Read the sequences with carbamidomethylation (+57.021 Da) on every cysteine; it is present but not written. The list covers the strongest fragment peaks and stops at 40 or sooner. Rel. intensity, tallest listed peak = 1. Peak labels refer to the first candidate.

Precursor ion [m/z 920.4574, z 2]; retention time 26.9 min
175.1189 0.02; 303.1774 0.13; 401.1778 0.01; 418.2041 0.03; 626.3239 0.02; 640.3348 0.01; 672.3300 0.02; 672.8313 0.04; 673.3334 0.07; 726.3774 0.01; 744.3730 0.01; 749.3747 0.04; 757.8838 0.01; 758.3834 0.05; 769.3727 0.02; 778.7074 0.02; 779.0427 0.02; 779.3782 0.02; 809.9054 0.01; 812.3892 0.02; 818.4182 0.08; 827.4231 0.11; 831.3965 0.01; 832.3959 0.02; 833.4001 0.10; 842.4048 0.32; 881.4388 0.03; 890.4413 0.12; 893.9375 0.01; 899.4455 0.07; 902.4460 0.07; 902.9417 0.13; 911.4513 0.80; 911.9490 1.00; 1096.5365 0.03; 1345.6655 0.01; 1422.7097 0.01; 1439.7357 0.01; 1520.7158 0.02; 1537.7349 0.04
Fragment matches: 175.1189 (y1 +R), 303.1774 (y3 +GA), 418.2041 (y4 +D), 744.3730 (y7 +P(ox)GR), 827.4231 (y16++), 626.3239 (b6), 812.3892 (b8 +GE), 1096.5365 (b11 +IGN), 1422.7097 (b14 +P(ox)GR), 1537.7349 (b15 +D), 769.3727 (b15++), 833.4001 (b17++ +GA), 401.1778 (y4-NH3), 818.4182 (y16-H2O++), 1520.7158 (b15-NH3), 911.4513 (precursor-H2O++), 911.9490 (precursor-NH3++)
Match: GEP(ox)GLRGEIGNP(ox)GRDGAR (unlikely, 35%); or something else (likely, 65%)

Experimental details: Sample origin: Homo sapiens. Experimental condition: material: healthy skin; clinical group: healthy volunteer. Cleaved with trypsin. Fragmentation was carried out by HCD, with Q Exactive as the instrument.